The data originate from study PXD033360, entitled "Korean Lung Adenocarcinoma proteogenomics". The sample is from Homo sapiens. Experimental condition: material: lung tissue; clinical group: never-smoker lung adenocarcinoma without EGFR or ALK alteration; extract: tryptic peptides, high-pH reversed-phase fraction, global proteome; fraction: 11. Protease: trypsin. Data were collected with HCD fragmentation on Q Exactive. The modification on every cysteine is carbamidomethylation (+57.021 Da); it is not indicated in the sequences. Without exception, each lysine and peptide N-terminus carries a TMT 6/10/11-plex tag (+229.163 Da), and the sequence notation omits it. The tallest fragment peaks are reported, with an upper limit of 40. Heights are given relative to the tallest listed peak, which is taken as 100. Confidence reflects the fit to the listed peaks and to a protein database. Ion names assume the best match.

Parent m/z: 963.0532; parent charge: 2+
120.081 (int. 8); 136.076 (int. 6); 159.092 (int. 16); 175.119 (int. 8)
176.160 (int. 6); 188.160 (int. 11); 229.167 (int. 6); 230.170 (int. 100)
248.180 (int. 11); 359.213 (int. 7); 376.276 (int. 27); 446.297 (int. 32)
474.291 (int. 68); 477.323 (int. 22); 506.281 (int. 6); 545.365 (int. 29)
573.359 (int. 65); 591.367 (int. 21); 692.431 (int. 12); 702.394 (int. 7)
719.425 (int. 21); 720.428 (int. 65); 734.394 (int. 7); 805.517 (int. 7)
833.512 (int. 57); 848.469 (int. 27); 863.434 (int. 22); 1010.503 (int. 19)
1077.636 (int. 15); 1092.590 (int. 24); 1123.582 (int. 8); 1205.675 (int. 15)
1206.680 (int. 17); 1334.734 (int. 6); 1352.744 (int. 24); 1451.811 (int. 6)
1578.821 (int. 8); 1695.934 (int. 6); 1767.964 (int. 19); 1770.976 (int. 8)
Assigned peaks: y1 376.276, y2 477.323, y3 591.367, y4 719.425, y5 848.469, y7 1092.590, y8 1205.675, y9 1352.744, y10 1451.811, b2 474.291, b3 573.359, b4 720.428, b5 833.512, b7 1077.636, b8 1206.680, b9 1334.734, y4-NH3 702.394, a2 446.297, a3 545.365, a4 692.431, a5 805.517, imm(F) 120.081, whole tag 230.170
Peptide: PFVFLMIEQNTK
Match probability: 0.99
Modifications: only the fixed ones; Molecular formula: C85[13C]8H147N17[15N]2O22S; Monoisotopic mass: 1924.0898 Da; Error: +1.1 ppm; Matched intensity: 79%; Backbone bonds with an ion: 9 of 11; Species: Homo sapiens; Neutral mass: 1924.092 Da